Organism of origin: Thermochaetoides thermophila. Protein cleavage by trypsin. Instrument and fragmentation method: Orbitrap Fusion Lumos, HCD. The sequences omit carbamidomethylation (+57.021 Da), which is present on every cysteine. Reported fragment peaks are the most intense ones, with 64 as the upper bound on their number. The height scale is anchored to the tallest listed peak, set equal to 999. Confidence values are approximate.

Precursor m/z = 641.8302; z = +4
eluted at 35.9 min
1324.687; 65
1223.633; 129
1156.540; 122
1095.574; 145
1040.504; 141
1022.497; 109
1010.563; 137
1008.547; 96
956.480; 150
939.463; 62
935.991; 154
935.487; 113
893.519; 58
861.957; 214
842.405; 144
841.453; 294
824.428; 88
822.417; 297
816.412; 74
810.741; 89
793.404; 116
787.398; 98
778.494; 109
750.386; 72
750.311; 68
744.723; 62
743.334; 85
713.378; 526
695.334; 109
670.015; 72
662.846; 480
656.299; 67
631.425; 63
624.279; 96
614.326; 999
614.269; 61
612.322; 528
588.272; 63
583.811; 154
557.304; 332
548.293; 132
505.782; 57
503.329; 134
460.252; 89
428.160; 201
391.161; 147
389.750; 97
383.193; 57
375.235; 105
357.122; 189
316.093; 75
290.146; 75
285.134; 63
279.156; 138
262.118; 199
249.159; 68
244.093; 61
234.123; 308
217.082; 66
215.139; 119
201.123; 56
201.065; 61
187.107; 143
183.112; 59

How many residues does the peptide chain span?
Peptide length = 23 residues.

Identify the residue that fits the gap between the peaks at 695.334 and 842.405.
It works out to 147.071, which fits phenylalanine (F) (residue mass 147.068).

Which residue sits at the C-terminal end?
That is arginine (R).

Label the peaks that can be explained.
  612.32 y(11)++
  662.85 y(12)++
  822.42 y(22)+++
  861.96 y(16)++
  583.81 y(10)++
  935.99 y(17)++ isotope
  1095.57 y(9)
  842.41 b(7)
  187.11 b(2)
  1040.50 b(9)
  503.33 y(4)
  548.29 y(9)++
  1223.63 y(11)
  793.40 y(21)+++
  935.49 y(17)++
  778.49 y(6)
  695.33 b(6)
  1022.50 b(9)-H2O
  375.24 y(3)
  389.75 y(6)++
  1008.55 y(8)
  750.39 y(20)+++
  217.08 int. SE
  1324.69 y(12)
  285.13 int. HF
  631.43 y(5)
  939.46 b(8)
  183.11 int. TV-H2O
  893.52 y(7)
  201.12 int. TV

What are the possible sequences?
1) VSEELHFPTVTTGASDDFKKVTR: 0.99

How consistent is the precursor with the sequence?
The calculated value is m/z 641.8302, and the resulting error is -0.1 ppm.